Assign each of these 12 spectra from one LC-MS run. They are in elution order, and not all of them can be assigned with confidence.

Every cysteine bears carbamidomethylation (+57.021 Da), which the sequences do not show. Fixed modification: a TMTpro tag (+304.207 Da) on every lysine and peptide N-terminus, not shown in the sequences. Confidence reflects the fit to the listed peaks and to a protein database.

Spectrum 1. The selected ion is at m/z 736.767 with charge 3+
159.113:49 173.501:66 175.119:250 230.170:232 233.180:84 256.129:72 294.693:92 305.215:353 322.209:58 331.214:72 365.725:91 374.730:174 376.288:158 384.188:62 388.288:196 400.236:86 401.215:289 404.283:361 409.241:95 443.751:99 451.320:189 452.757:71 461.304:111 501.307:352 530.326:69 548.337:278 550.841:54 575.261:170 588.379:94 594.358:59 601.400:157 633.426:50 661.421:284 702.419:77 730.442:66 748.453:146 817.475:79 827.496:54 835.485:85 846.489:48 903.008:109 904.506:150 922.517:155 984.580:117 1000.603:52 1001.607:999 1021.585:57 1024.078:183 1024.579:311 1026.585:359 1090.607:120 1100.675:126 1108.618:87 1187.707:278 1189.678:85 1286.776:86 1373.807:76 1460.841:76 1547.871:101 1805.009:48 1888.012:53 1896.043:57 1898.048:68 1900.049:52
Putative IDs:
1. VGSLSSSVSVPAKPER - 0.99
Marked peaks:
159.113 49 n/a
173.501 66 n/a
175.119 250 y1
230.170 232 n/a
233.180 84 n/a
256.129 72 n/a
294.693 92 n/a
305.215 353 intact tag
322.209 58 n/a
331.214 72 n/a
365.725 91 n/a
374.730 174 n/a
376.288 158 a1
384.188 62 y3-NH3
388.288 196 n/a
400.236 86 n/a
401.215 289 y3
404.283 361 b1
409.241 95 n/a
443.751 99 n/a
451.320 189 n/a
452.757 71 n/a
461.304 111 b2
501.307 352 y6 2+
530.326 69 b3-H2O
548.337 278 b3
550.841 54 y7 2+
575.261 170 n/a
588.379 94 n/a
594.358 59 y8 2+
601.400 157 int PAK
633.426 50 a4
661.421 284 b4
702.419 77 n/a
730.442 66 b5-H2O
748.453 146 b5
817.475 79 b6-H2O
827.496 54 int PAKPE
835.485 85 b6
846.489 48 n/a
903.008 109 y15 2+
904.506 150 b7-H2O
922.517 155 b7
984.580 117 y6-NH3
1000.603 52 n/a
1001.607 999 y6
1021.585 57 b8
1024.078 183 n/a
1024.579 311 n/a
1026.585 359 n/a
1090.607 120 b9-H2O
1100.675 126 y7
1108.618 87 b9
1187.707 278 y8
1189.678 85 b10-H2O
1286.776 86 y9
1373.807 76 y10
1460.841 76 y11
1547.871 101 y12
1805.009 48 y15
1888.012 53 n/a
1896.043 57 n/a
1898.048 68 n/a
1900.049 52 n/a

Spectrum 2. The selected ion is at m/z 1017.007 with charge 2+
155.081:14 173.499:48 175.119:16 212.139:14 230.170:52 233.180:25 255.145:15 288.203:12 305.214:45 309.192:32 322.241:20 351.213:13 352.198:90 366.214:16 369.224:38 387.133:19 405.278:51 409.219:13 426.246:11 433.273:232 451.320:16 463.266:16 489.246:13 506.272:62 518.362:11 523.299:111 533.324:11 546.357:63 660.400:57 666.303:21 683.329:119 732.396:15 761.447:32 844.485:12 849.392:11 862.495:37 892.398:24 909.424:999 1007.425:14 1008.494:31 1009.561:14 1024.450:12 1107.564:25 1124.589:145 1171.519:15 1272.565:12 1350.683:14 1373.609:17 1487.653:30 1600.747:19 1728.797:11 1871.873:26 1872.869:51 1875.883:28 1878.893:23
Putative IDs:
1. QLNTTFDPECPGPPR - 0.99
Marked peaks:
155.081 14 int PG
173.499 48 n/a
175.119 16 y1
212.139 14 n/a
230.170 52 n/a
233.180 25 n/a
255.145 15 y2-NH3
288.203 12 n/a
305.214 45 intact tag
309.192 32 n/a
322.241 20 n/a
351.213 13 y3-H2O
352.198 90 y3-NH3
366.214 16 n/a
369.224 38 y3
387.133 19 int PEC
405.278 51 a1
409.219 13 y4-NH3
426.246 11 y4
433.273 232 b1
451.320 16 n/a
463.266 16 n/a
489.246 13 n/a
506.272 62 y5-NH3
518.362 11 a2
523.299 111 y5
533.324 11 n/a
546.357 63 b2
660.400 57 b3
666.303 21 y6-NH3
683.329 119 y6
732.396 15 n/a
761.447 32 b4
844.485 12 b5-H2O
849.392 11 n/a
862.495 37 b5
892.398 24 y8-NH3
909.424 999 y8
1007.425 14 y9-NH3
1008.494 31 precursor-NH3 2+
1009.561 14 b6
1024.450 12 y9
1107.564 25 b7-NH3
1124.589 145 b7
1171.519 15 y10
1272.565 12 y11
1350.683 14 b9
1373.609 17 y12
1487.653 30 y13
1600.747 19 y14
1728.797 11 n/a
1871.873 26 n/a
1872.869 51 n/a
1875.883 28 n/a
1878.893 23 n/a

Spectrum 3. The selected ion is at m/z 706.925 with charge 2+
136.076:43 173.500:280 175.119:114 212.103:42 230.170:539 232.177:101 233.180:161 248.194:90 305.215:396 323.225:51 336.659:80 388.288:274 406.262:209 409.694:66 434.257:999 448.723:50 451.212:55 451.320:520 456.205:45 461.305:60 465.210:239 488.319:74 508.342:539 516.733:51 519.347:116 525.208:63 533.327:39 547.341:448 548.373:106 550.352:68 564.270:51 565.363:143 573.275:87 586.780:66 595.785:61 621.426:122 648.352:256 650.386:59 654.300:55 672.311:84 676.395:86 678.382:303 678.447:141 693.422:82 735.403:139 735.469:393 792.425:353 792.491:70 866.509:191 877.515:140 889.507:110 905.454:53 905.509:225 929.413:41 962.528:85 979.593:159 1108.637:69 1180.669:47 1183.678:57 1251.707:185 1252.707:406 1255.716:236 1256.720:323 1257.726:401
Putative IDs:
1. ELMGGIGK - 0.99
Marked peaks:
136.076 43 n/a
173.500 280 n/a
175.119 114 n/a
212.103 42 n/a
230.170 539 n/a
232.177 101 n/a
233.180 161 n/a
248.194 90 n/a
305.215 396 intact tag
323.225 51 n/a
336.659 80 n/a
388.288 274 n/a
406.262 209 a1
409.694 66 n/a
434.257 999 b1
448.723 50 n/a
451.212 55 n/a
451.320 520 y1
456.205 45 n/a
461.305 60 n/a
465.210 239 n/a
488.319 74 n/a
508.342 539 y2
516.733 51 n/a
519.347 116 a2
525.208 63 n/a
533.327 39 n/a
547.341 448 b2
548.373 106 n/a
550.352 68 n/a
564.270 51 n/a
565.363 143 n/a
573.275 87 n/a
586.780 66 n/a
595.785 61 n/a
621.426 122 y3
648.352 256 n/a
650.386 59 a3
654.300 55 n/a
672.311 84 n/a
676.395 86 n/a
678.382 303 b3
678.447 141 y4
693.422 82 n/a
735.403 139 b4
735.469 393 y5
792.425 353 b5
792.491 70 n/a
866.509 191 y6
877.515 140 a6
889.507 110 n/a
905.454 53 n/a
905.509 225 b6
929.413 41 n/a
962.528 85 b7
979.593 159 y7
1108.637 69 n/a
1180.669 47 n/a
1183.678 57 n/a
1251.707 185 n/a
1252.707 406 n/a
1255.716 236 n/a
1256.720 323 n/a
1257.726 401 n/a

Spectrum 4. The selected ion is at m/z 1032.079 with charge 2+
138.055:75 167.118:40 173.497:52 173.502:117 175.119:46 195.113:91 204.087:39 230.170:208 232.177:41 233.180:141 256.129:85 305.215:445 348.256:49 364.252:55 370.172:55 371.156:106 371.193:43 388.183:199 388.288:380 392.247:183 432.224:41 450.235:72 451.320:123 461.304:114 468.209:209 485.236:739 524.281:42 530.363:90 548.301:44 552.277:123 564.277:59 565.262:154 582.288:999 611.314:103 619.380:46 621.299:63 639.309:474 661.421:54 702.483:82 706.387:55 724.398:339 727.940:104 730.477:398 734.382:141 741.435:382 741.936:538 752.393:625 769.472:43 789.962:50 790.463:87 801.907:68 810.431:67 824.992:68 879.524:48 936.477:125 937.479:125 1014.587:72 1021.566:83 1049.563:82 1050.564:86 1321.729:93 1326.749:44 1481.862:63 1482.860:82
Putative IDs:
1. SCSIPSIKPPPGTN - 0.99
Marked peaks:
138.055 75 n/a
167.118 40 int PP-CO
173.497 52 n/a
173.502 117 n/a
175.119 46 n/a
195.113 91 int PP
204.087 39 n/a
230.170 208 n/a
232.177 41 n/a
233.180 141 n/a
256.129 85 int PGT
305.215 445 intact tag
348.256 49 n/a
364.252 55 a1
370.172 55 y4-H2O
371.156 106 y4-NH3
371.193 43 n/a
388.183 199 y4
388.288 380 n/a
392.247 183 b1
432.224 41 n/a
450.235 72 int PPPGT
451.320 123 n/a
461.304 114 n/a
468.209 209 y5-NH3
485.236 739 y5
524.281 42 a2
530.363 90 int KP
548.301 44 n/a
552.277 123 b2
564.277 59 y6-H2O
565.262 154 y6-NH3
582.288 999 y6
611.314 103 a3
619.380 46 n/a
621.299 63 b3-H2O
639.309 474 b3
661.421 54 n/a
702.483 82 n/a
706.387 55 n/a
724.398 339 a4
727.940 104 n/a
730.477 398 int PSIK
734.382 141 b4-H2O
741.435 382 b8 2+
741.936 538 b8 2+ M+1
752.393 625 b4
769.472 43 n/a
789.962 50 b9 2+
790.463 87 b9 2+ M+1
801.907 68 n/a
810.431 67 n/a
824.992 68 n/a
879.524 48 n/a
936.477 125 b6
937.479 125 b6 M+1
1014.587 72 y7
1021.566 83 a7
1049.563 82 b7
1050.564 86 b7 M+1
1321.729 93 n/a
1326.749 44 n/a
1481.862 63 b8
1482.860 82 b8 M+1

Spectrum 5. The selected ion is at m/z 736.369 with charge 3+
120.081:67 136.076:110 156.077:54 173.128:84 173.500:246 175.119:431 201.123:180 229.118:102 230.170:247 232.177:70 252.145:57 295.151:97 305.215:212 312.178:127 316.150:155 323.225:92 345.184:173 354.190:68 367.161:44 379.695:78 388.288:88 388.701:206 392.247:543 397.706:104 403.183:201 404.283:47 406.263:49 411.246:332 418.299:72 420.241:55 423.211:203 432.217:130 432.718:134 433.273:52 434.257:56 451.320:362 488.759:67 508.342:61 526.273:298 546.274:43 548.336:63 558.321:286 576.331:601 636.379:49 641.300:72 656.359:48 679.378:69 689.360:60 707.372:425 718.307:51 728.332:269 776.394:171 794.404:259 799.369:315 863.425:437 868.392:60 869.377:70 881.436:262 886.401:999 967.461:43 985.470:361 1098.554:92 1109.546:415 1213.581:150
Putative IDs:
1. SPSMSSIDLVSASDDVHR - 0.99
Marked peaks:
120.081 67 n/a
136.076 110 n/a
156.077 54 n/a
173.128 84 int SI-CO
173.500 246 n/a
175.119 431 y1
201.123 180 int SI
229.118 102 int ID
230.170 247 n/a
232.177 70 n/a
252.145 57 n/a
295.151 97 y2-NH3
305.215 212 intact tag
312.178 127 y2
316.150 155 int SID
323.225 92 n/a
345.184 173 n/a
354.190 68 n/a
367.161 44 n/a
379.695 78 n/a
388.288 88 n/a
388.701 206 n/a
392.247 543 b1
397.706 104 n/a
403.183 201 int SSID
404.283 47 n/a
406.263 49 n/a
411.246 332 y3
418.299 72 n/a
420.241 55 n/a
423.211 203 n/a
432.217 130 n/a
432.718 134 n/a
433.273 52 n/a
434.257 56 n/a
451.320 362 n/a
488.759 67 n/a
508.342 61 n/a
526.273 298 y4
546.274 43 n/a
548.336 63 a3
558.321 286 b3-H2O
576.331 601 b3
636.379 49 n/a
641.300 72 y5
656.359 48 n/a
679.378 69 a4
689.360 60 b4-H2O
707.372 425 b4
718.307 51 n/a
728.332 269 y6
776.394 171 b5-H2O
794.404 259 b5
799.369 315 y7
863.425 437 b6-H2O
868.392 60 y8-H2O
869.377 70 y8-NH3
881.436 262 b6
886.401 999 y8
967.461 43 y9-H2O
985.470 361 y9
1098.554 92 y10
1109.546 415 b8
1213.581 150 y11

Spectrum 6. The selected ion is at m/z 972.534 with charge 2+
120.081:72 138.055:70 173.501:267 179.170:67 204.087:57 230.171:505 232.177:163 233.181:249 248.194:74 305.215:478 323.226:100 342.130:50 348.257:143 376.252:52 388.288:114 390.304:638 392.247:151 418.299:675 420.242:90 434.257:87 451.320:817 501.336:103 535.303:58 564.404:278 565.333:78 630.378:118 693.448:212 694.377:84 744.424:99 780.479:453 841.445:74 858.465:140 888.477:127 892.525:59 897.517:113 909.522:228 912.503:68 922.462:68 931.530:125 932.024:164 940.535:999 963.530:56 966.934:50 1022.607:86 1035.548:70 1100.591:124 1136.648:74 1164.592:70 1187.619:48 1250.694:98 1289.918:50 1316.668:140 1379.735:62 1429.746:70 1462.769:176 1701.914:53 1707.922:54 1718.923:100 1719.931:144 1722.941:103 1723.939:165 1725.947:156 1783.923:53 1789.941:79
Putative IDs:
1. IM(+15.99)ENNLESELK - 0.99
Marked peaks:
120.081 72 n/a
138.055 70 n/a
173.501 267 n/a
179.170 67 n/a
204.087 57 n/a
230.171 505 n/a
232.177 163 n/a
233.181 249 n/a
248.194 74 n/a
305.215 478 intact tag
323.226 100 n/a
342.130 50 n/a
348.257 143 n/a
376.252 52 n/a
388.288 114 n/a
390.304 638 a1
392.247 151 n/a
418.299 675 b1
420.242 90 n/a
434.257 87 n/a
451.320 817 y1
501.336 103 b2-CH4SO
535.303 58 n/a
564.404 278 y2
565.333 78 b2
630.378 118 b3-CH4SO
693.448 212 y3
694.377 84 b3
744.424 99 b4-CH4SO
780.479 453 y4
841.445 74 n/a
858.465 140 b5-CH4SO
888.477 127 n/a
892.525 59 n/a
897.517 113 n/a
909.522 228 y5
912.503 68 n/a
922.462 68 b5
931.530 125 n/a
932.024 164 n/a
940.535 999 precursor-CH4SO 2+
963.530 56 precursor-H2O 2+
966.934 50 n/a
1022.607 86 y6
1035.548 70 b6
1100.591 124 b7-CH4SO
1136.648 74 y7
1164.592 70 b7
1187.619 48 b8-CH4SO
1250.694 98 y8
1289.918 50 n/a
1316.668 140 b9-CH4SO
1379.735 62 y9
1429.746 70 b10-CH4SO
1462.769 176 y10-CH4SO
1701.914 53 n/a
1707.922 54 n/a
1718.923 100 n/a
1719.931 144 n/a
1722.941 103 n/a
1723.939 165 n/a
1725.947 156 n/a
1783.923 53 n/a
1789.941 79 n/a

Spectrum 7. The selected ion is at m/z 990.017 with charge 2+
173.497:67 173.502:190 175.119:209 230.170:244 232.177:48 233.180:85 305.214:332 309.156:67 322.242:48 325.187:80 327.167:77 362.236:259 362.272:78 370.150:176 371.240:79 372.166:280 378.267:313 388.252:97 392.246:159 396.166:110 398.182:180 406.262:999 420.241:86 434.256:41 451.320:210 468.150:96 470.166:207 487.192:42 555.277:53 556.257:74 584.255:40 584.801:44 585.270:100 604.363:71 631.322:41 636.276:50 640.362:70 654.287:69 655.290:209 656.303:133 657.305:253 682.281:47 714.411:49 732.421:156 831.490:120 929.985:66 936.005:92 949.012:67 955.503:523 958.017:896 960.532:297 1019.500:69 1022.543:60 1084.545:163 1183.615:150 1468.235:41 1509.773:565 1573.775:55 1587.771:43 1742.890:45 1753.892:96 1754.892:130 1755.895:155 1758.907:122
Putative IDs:
1. TPTQVEPLNMEIM(+15.99)R - 0.50
2. TPTQVEPLNM(+15.99)EIMR - 0.40
Too few site-determining ions to place the modification firmly.
Marked peaks (top candidate):
173.497 67 n/a
173.502 190 n/a
175.119 209 y1
230.170 244 n/a
232.177 48 n/a
233.180 85 n/a
305.214 332 intact tag
309.156 67 int PTQ-H2O
322.242 48 n/a
325.187 80 int PLN
327.167 77 int PTQ
362.236 259 n/a
362.272 78 n/a
370.150 176 n/a
371.240 79 y3-CH4SO
372.166 280 n/a
378.267 313 a1
388.252 97 n/a
392.246 159 n/a
396.166 110 n/a
398.182 180 n/a
406.262 999 b1
420.241 86 n/a
434.256 41 n/a
451.320 210 n/a
468.150 96 n/a
470.166 207 n/a
487.192 42 n/a
555.277 53 int PTQVE
556.257 74 n/a
584.255 40 n/a
584.801 44 n/a
585.270 100 int PLNME
604.363 71 b3
631.322 41 y5-CH4SO
636.276 50 n/a
640.362 70 n/a
654.287 69 n/a
655.290 209 n/a
656.303 133 n/a
657.305 253 n/a
682.281 47 n/a
714.411 49 b4-H2O
732.421 156 b4
831.490 120 b5
929.985 66 n/a
936.005 92 n/a
949.012 67 n/a
955.503 523 y8-CH4SO
958.017 896 precursor-CH4SO 2+
960.532 297 b6
1019.500 69 y8
1022.543 60 n/a
1084.545 163 y9-CH4SO
1183.615 150 y10-CH4SO
1468.235 41 n/a
1509.773 565 y13-CH4SO
1573.775 55 y13
1587.771 43 n/a
1742.890 45 n/a
1753.892 96 n/a
1754.892 130 n/a
1755.895 155 n/a
1758.907 122 n/a

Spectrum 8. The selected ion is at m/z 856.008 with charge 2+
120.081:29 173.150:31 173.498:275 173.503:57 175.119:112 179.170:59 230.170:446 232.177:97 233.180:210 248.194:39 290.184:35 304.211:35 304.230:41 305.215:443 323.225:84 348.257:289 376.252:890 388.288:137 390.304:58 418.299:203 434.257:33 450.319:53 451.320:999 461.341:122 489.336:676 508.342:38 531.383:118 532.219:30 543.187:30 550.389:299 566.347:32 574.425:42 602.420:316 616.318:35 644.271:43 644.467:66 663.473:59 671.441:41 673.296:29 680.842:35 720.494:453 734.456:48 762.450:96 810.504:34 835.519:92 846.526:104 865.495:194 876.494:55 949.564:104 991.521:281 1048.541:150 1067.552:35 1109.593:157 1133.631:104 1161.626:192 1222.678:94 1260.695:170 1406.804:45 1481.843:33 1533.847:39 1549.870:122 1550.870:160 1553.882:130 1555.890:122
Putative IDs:
1. AILCNDGLVK - 0.99
Marked peaks:
120.081 29 n/a
173.150 31 n/a
173.498 275 n/a
173.503 57 n/a
175.119 112 n/a
179.170 59 n/a
230.170 446 n/a
232.177 97 n/a
233.180 210 n/a
248.194 39 n/a
290.184 35 n/a
304.211 35 n/a
304.230 41 n/a
305.215 443 intact tag
323.225 84 n/a
348.257 289 a1
376.252 890 b1
388.288 137 n/a
390.304 58 n/a
418.299 203 n/a
434.257 33 n/a
450.319 53 n/a
451.320 999 y1
461.341 122 a2
489.336 676 b2
508.342 38 n/a
531.383 118 n/a
532.219 30 n/a
543.187 30 n/a
550.389 299 y2
566.347 32 n/a
574.425 42 a3
602.420 316 b3
616.318 35 n/a
644.271 43 n/a
644.467 66 n/a
663.473 59 y3
671.441 41 n/a
673.296 29 n/a
680.842 35 n/a
720.494 453 y4
734.456 48 a4
762.450 96 b4
810.504 34 n/a
835.519 92 y5
846.526 104 n/a
865.495 194 n/a
876.494 55 b5
949.564 104 y6
991.521 281 b6
1048.541 150 b7
1067.552 35 n/a
1109.593 157 y7
1133.631 104 a8
1161.626 192 b8
1222.678 94 y8
1260.695 170 b9
1406.804 45 n/a
1481.843 33 n/a
1533.847 39 n/a
1549.870 122 n/a
1550.870 160 n/a
1553.882 130 n/a
1555.890 122 n/a

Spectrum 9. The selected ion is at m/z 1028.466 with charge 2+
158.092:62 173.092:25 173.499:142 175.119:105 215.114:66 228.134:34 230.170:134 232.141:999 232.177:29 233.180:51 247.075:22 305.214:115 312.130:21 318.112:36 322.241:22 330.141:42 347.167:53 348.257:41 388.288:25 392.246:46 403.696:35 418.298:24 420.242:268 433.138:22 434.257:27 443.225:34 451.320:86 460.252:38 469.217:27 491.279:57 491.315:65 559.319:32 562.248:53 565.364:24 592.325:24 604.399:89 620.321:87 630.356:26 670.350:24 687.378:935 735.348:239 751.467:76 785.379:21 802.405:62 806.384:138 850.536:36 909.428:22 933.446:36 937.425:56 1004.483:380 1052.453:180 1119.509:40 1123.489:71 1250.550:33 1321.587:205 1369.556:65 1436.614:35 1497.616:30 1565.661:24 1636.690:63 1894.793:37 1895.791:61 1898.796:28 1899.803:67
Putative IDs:
1. DAEDAMDAMDGAVLDGR - 0.99
Marked peaks:
158.092 62 y1-NH3
173.092 25 n/a
173.499 142 n/a
175.119 105 y1
215.114 66 y2-NH3
228.134 34 int GAV
230.170 134 n/a
232.141 999 y2
232.177 29 n/a
233.180 51 n/a
247.075 22 int MD
305.214 115 intact tag
312.130 21 n/a
318.112 36 int DAM
322.241 22 n/a
330.141 42 y3-NH3
347.167 53 y3
348.257 41 n/a
388.288 25 n/a
392.246 46 a1
403.696 35 n/a
418.298 24 n/a
420.242 268 b1
433.138 22 int DAMD
434.257 27 n/a
443.225 34 y4-NH3
451.320 86 n/a
460.252 38 y4
469.217 27 n/a
491.279 57 b2
491.315 65 n/a
559.319 32 y5
562.248 53 n/a
565.364 24 n/a
592.325 24 a3
604.399 89 n/a
620.321 87 b3
630.356 26 y6
670.350 24 y7-NH3
687.378 935 y7
735.348 239 b4
751.467 76 n/a
785.379 21 y8-NH3
802.405 62 y8
806.384 138 b5
850.536 36 n/a
909.428 22 a6
933.446 36 y9
937.425 56 b6
1004.483 380 y10
1052.453 180 b7
1119.509 40 y11
1123.489 71 b8
1250.550 33 y12
1321.587 205 y13
1369.556 65 b10
1436.614 35 y14
1497.616 30 b12
1565.661 24 y15
1636.690 63 y16
1894.793 37 n/a
1895.791 61 n/a
1898.796 28 n/a
1899.803 67 n/a

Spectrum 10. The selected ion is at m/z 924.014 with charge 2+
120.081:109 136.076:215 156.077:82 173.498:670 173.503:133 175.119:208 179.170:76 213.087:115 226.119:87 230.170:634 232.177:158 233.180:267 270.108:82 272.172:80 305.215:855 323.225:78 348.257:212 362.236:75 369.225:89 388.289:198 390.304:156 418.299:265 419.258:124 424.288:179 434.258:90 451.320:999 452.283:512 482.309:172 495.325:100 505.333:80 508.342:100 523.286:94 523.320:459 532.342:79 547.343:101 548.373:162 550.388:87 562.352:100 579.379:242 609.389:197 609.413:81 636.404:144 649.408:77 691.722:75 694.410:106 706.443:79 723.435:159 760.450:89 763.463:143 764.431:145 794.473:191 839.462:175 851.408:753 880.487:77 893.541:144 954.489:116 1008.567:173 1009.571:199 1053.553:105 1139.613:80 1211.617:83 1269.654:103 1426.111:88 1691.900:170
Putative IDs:
1. FALSAVDMEQK - 0.99
Marked peaks:
120.081 109 immonium F
136.076 215 n/a
156.077 82 n/a
173.498 670 n/a
173.503 133 n/a
175.119 208 n/a
179.170 76 n/a
213.087 115 n/a
226.119 87 n/a
230.170 634 n/a
232.177 158 n/a
233.180 267 n/a
270.108 82 n/a
272.172 80 n/a
305.215 855 intact tag
323.225 78 n/a
348.257 212 n/a
362.236 75 n/a
369.225 89 n/a
388.289 198 n/a
390.304 156 n/a
418.299 265 n/a
419.258 124 n/a
424.288 179 a1
434.258 90 n/a
451.320 999 y1
452.283 512 b1
482.309 172 n/a
495.325 100 a2
505.333 80 n/a
508.342 100 n/a
523.286 94 n/a
523.320 459 b2
532.342 79 n/a
547.343 101 n/a
548.373 162 n/a
550.388 87 n/a
562.352 100 y2-NH3
579.379 242 y2
609.389 197 n/a
609.413 81 n/a
636.404 144 b3
649.408 77 n/a
691.722 75 n/a
694.410 106 n/a
706.443 79 n/a
723.435 159 b4
760.450 89 n/a
763.463 143 n/a
764.431 145 n/a
794.473 191 b5
839.462 175 y4
851.408 753 n/a
880.487 77 n/a
893.541 144 b6
954.489 116 y5
1008.567 173 b7
1009.571 199 b7 M+1
1053.553 105 y6
1139.613 80 b8
1211.617 83 y8
1269.654 103 n/a
1426.111 88 n/a
1691.900 170 n/a

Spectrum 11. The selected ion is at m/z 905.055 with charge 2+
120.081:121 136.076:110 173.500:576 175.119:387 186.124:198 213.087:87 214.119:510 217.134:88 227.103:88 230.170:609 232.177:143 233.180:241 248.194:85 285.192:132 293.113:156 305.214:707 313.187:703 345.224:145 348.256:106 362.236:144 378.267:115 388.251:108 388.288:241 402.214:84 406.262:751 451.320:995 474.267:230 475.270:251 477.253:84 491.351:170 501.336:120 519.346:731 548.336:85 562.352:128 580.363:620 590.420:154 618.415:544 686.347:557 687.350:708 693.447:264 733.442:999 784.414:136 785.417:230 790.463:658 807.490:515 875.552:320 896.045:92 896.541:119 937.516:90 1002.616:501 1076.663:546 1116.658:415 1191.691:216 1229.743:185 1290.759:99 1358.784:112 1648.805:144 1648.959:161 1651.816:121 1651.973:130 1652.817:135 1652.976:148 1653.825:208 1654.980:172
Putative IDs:
1. TLVDGLVNIEK - 0.99
Marked peaks:
120.081 121 n/a
136.076 110 n/a
173.500 576 n/a
175.119 387 n/a
186.124 198 int VN-CO
213.087 87 n/a
214.119 510 int VN
217.134 88 n/a
227.103 88 n/a
230.170 609 n/a
232.177 143 n/a
233.180 241 n/a
248.194 85 n/a
285.192 132 n/a
293.113 156 n/a
305.214 707 intact tag
313.187 703 n/a
345.224 145 n/a
348.256 106 n/a
362.236 144 n/a
378.267 115 a1
388.251 108 n/a
388.288 241 n/a
402.214 84 n/a
406.262 751 b1
451.320 995 y1
474.267 230 n/a
475.270 251 n/a
477.253 84 n/a
491.351 170 a2
501.336 120 b2-H2O
519.346 731 b2
548.336 85 n/a
562.352 128 y2-H2O
580.363 620 y2
590.420 154 a3
618.415 544 b3
686.347 557 n/a
687.350 708 n/a
693.447 264 y3
733.442 999 b4
784.414 136 n/a
785.417 230 n/a
790.463 658 b5
807.490 515 y4
875.552 320 n/a
896.045 92 precursor-H2O 2+
896.541 119 precursor-NH3 2+
937.516 90 n/a
1002.616 501 b7
1076.663 546 y7
1116.658 415 b8
1191.691 216 y8
1229.743 185 b9
1290.759 99 y9
1358.784 112 b10
1648.805 144 n/a
1648.959 161 n/a
1651.816 121 n/a
1651.973 130 n/a
1652.817 135 n/a
1652.976 148 n/a
1653.825 208 n/a
1654.980 172 n/a

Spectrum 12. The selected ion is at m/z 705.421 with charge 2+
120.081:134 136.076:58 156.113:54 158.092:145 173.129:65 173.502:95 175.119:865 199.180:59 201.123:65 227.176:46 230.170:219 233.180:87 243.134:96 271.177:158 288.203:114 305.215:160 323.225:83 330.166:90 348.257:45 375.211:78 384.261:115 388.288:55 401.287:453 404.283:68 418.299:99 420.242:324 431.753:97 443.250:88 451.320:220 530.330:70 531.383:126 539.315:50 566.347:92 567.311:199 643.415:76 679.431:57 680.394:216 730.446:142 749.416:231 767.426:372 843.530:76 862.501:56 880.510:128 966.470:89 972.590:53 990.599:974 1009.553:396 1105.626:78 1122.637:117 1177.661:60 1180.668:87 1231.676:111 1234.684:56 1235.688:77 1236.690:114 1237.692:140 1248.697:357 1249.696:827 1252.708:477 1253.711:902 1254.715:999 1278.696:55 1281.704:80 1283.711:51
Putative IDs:
1. DFLSIELLR - 0.99
Marked peaks:
120.081 134 immonium F
136.076 58 n/a
156.113 54 n/a
158.092 145 y1-NH3
173.129 65 int LS-CO
173.502 95 n/a
175.119 865 y1
199.180 59 int LL-CO
201.123 65 int LS
227.176 46 int LL
230.170 219 n/a
233.180 87 n/a
243.134 96 int IE
271.177 158 y2-NH3
288.203 114 y2
305.215 160 intact tag
323.225 83 n/a
330.166 90 int SIE
348.257 45 n/a
375.211 78 n/a
384.261 115 y3-NH3
388.288 55 n/a
401.287 453 y3
404.283 68 n/a
418.299 99 n/a
420.242 324 b1
431.753 97 n/a
443.250 88 int LSIE
451.320 220 n/a
530.330 70 y4
531.383 126 n/a
539.315 50 a2
566.347 92 n/a
567.311 199 b2
643.415 76 y5
679.431 57 n/a
680.394 216 b3
730.446 142 y6
749.416 231 b4-H2O
767.426 372 b4
843.530 76 y7
862.501 56 b5-H2O
880.510 128 b5
966.470 89 n/a
972.590 53 y8-H2O
990.599 974 y8
1009.553 396 b6
1105.626 78 n/a
1122.637 117 b7
1177.661 60 n/a
1180.668 87 n/a
1231.676 111 n/a
1234.684 56 n/a
1235.688 77 n/a
1236.690 114 n/a
1237.692 140 n/a
1248.697 357 n/a
1249.696 827 n/a
1252.708 477 n/a
1253.711 902 n/a
1254.715 999 n/a
1278.696 55 n/a
1281.704 80 n/a
1283.711 51 n/a

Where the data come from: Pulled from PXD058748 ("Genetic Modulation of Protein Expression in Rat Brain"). The analysed material came from Rattus norvegicus. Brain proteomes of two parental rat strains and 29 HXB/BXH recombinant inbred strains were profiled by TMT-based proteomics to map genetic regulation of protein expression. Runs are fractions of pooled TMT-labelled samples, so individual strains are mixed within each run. Experimental condition: material: whole brain. Proteins were digested with trypsin. For these measurements the instrument was Orbitrap Fusion and fragmentation was done by HCD.